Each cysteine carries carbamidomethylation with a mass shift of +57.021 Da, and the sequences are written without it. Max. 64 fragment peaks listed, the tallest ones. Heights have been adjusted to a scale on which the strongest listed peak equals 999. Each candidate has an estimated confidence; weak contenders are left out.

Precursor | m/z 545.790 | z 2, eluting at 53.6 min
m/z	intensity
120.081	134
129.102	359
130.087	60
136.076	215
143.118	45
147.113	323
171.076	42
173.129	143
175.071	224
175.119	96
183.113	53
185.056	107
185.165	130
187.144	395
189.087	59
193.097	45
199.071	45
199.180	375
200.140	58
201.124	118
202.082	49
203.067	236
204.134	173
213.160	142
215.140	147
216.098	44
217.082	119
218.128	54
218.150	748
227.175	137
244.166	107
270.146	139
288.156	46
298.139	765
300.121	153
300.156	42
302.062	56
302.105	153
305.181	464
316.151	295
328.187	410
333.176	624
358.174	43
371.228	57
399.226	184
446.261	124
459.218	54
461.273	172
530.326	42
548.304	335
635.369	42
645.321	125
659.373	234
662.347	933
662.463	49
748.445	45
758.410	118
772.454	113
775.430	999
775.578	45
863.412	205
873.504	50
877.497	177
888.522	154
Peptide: DSILNSGVTGK
Posterior probability: 99%
Modifications: none | Formula: C45H79N13O18 | Protein: Phosphate acyltransferase (plsX, A0A3Q8CCI9) | Residues: 249-259 | Precursor neutral mass: 1089.565 Da
Explained peaks: y8 (775.430), y7 (662.347), b3-18 (298.139), y3 (305.181), internal-IL-28 (199.180), y1-18 (129.102), y6 (548.304), y1 (147.113), b3 (316.151), b2 (203.067), a2 (175.071), y2 (204.134), y5 (461.273), y9 (888.522), internal-SI-28 (173.129), internal-IL (227.175), y7-17 (645.321), y8-17 (758.410), internal-SI (201.124), b2-18 (185.056), y1-17 (130.087), internal-SI-18 (183.113), internal-NS (202.082), a3 (288.156), internal-NSGV (358.174)

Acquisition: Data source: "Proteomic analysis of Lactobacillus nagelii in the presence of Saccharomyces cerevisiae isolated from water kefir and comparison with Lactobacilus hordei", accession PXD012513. Sample conditions: organism: Liquorilactobacillus hordei; strain: TMW 1.1822; material: whole culture cells; treatment: none (single culture); time: 10 hour; medium: water kefir medium. The peptides come from proteins digested with trypsin. Note that the data were acquired on Q Exactive HF with HCD fragmentation.